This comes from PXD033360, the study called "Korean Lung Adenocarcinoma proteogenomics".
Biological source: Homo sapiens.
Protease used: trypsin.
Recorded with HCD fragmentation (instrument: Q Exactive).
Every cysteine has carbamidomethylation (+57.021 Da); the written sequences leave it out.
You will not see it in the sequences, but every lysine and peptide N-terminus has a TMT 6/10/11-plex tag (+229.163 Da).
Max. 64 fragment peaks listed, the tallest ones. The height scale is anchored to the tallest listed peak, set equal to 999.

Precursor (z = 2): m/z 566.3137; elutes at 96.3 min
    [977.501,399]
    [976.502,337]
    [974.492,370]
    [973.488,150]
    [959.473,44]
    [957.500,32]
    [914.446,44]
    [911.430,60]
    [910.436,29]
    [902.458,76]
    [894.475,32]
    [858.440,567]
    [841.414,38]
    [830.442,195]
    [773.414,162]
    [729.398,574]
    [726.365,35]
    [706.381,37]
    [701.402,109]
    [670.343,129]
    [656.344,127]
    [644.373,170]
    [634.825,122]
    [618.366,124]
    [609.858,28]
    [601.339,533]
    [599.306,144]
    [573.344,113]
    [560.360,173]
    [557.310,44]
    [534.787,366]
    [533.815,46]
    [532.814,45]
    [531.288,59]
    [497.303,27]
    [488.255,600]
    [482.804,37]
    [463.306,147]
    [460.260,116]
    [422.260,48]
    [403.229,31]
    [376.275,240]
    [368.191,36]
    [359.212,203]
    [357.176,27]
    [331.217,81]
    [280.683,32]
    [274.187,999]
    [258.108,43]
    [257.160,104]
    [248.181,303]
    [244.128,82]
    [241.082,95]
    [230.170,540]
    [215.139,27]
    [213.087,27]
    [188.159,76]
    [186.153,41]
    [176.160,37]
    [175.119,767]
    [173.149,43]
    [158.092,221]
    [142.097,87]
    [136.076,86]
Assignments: [(175.119, "y1+ +R"), (274.187, "y2+ +V"), (403.229, "y3+ +E"), (531.288, "y4+ +Q"), (644.373, "y5+ +I"), (773.414, "y6+ +E"), (359.212, "b1+ +E"), (488.255, "b2+ +E"), (601.339, "b3+ +I"), (729.398, "b4+ +Q"), (858.440, "b5+ +E"), (957.500, "b6+ +V"), (158.092, "y1-NH3+"), (257.160, "y2-NH3+"), (841.414, "b5-NH3+"), (331.217, "a1+"), (460.260, "a2+"), (573.344, "a3+"), (701.402, "a4+"), (830.442, "a5+"), (557.310, "precursor-H2O++"), (258.108, "int(QE)"), (357.176, "int(QEV)"), (230.170, "whole tag")]
Suggested sequence: EEIQEVR
Reliability: 0.99
Formula: C45[13C]4H83N12[15N]O17
Matched intensity: 59%
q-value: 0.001
Observed mass: 1130.613 Da